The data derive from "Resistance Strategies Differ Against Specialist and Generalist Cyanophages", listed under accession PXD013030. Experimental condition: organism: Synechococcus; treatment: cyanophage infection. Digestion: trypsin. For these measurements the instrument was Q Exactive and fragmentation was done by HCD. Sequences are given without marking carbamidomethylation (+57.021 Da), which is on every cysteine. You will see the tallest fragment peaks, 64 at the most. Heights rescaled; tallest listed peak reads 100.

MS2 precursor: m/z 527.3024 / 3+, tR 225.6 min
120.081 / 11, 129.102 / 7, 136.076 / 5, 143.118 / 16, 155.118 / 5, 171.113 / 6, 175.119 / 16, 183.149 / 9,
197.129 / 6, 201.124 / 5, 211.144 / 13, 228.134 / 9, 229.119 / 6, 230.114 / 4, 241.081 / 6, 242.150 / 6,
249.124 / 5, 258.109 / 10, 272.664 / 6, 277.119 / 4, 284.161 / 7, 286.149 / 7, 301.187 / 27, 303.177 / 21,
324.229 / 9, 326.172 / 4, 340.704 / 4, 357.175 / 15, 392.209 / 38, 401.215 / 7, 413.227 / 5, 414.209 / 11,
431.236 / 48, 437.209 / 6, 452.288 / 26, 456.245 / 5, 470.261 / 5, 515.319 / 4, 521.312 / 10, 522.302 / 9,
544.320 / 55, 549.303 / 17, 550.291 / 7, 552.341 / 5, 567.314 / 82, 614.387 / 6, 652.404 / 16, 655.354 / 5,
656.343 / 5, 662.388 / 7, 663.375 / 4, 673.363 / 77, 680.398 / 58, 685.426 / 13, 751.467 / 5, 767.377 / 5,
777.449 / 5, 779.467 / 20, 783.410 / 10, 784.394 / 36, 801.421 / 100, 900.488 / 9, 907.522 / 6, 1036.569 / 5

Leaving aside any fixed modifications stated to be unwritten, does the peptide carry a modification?
No, none to report.

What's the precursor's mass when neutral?
Evaluating 3 × (m/z − 1.00728) gives 1578.885 Da.

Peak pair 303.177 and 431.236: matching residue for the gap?
They sit 128.059 apart, and that matches glutamine (Q) (residue mass 128.059).

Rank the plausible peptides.
PLLQDLVQELQQR (prob. 90%)

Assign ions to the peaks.
175.119 [y1], 183.149 [a2], 201.124 [internal DL-CO], 211.144 [b2], 228.134 [internal VQ], 229.119 [internal DL], 230.114 [internal QE-CO], 242.150 [internal LQ], 258.109 [internal QE], 272.664 [y4²⁺], 286.149 [y2-NH3], 303.177 [y2], 324.229 [b3], 357.175 [internal LQD], 392.209 [y6-H2O²⁺], 401.215 [y6²⁺], 413.227 [y3-H2O], 414.209 [y3-NH3], 431.236 [y3], 452.288 [b4], 456.245 [internal QDLV], 470.261 [internal LLQD], 544.320 [y4], 549.303 [b5-H2O], 550.291 [b5-NH3], 567.314 [b5], 652.404 [a6], 655.354 [y5-H2O], 656.343 [y5-NH3], 662.388 [b6-H2O], 663.375 [b6-NH3], 673.363 [y5], 680.398 [b6], 751.467 [a7], 779.467 [b7], 783.410 [y6-H2O], 784.394 [y6-NH3], 801.421 [y6], 900.488 [y7], 907.522 [b8], 1036.569 [b9]

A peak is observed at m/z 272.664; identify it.
m/z 272.664 is due to y4²⁺, that is, the last 4 residues (LQQR), charge 2+.

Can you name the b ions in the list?
b2, b3, b4, b5, b6, b7, b8 and b9.

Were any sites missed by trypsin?
No, none.

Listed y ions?
y1, y2, y3, y4, y5, y6 and y7.